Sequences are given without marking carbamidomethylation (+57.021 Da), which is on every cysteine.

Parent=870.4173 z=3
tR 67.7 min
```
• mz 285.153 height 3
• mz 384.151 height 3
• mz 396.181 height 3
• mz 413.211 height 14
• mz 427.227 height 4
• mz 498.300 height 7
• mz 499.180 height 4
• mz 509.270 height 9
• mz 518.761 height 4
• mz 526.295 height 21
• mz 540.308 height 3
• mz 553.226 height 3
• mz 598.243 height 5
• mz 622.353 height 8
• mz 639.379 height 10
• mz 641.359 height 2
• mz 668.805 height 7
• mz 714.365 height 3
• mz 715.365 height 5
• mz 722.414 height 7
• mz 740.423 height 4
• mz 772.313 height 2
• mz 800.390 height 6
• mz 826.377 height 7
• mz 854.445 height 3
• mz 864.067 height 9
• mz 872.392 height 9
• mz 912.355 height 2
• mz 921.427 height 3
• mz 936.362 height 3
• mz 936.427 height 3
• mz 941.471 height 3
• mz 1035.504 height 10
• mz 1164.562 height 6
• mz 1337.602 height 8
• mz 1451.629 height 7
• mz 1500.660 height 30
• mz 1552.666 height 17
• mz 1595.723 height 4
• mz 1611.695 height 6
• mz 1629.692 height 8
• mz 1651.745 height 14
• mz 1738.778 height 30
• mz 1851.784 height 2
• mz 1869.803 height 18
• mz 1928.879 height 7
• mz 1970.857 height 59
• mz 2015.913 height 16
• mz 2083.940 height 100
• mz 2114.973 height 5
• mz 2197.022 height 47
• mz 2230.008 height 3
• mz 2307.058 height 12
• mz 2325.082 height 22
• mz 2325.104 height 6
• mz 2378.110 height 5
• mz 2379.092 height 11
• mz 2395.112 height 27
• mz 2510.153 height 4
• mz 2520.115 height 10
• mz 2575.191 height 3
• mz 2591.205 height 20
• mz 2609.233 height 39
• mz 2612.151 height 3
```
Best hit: VNAQILTMSVTDGDEPHSPAWNAR
Estimated confidence: secure
Mods: none
Precursor mass error: -1.5 ppm
Intensity explained: 71%
Backbone bonds with an ion: 14 of 23
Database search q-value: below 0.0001
Source protein: Cadherin domain-containing protein (A0A8C9Z9I4)
Residues: 305-328
Neutral mass: 2608.230 Da
Order taken from the database: N2-A3, G13-D14, P16-S18, P19-R24
Peaks accounted for: 285.153: b3; 396.181: b4-NH3; 413.211: b4; 427.227: int. NAQI; 498.300: a5; 509.270: b5-NH3; 526.295: b5; 622.353: b6-NH3; 639.379: b6; 668.805: y12^2; 714.365: y6; 722.414: b7-H2O; 740.423: b7; 826.377: y15^2; 854.445: b8-NH3; 921.427: y8-NH3; 941.471: b9-NH3; 1035.504: y9; 1164.562: y10; 1451.629: y13; 1552.666: y14; 1651.745: y15; 1738.778: y16; 1851.784: y17-H2O; 1869.803: y17; 1970.857: y18; 2083.940: y19; 2197.022: y20; 2307.058: y21-H2O; 2325.082: y21; 2378.110: y22-H2O; 2379.092: y22-NH3; 2510.153: y23; 2609.233: prec

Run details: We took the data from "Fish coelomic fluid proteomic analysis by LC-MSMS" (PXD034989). Protein cleavage by trypsin. Data were collected on timsTOF Pro.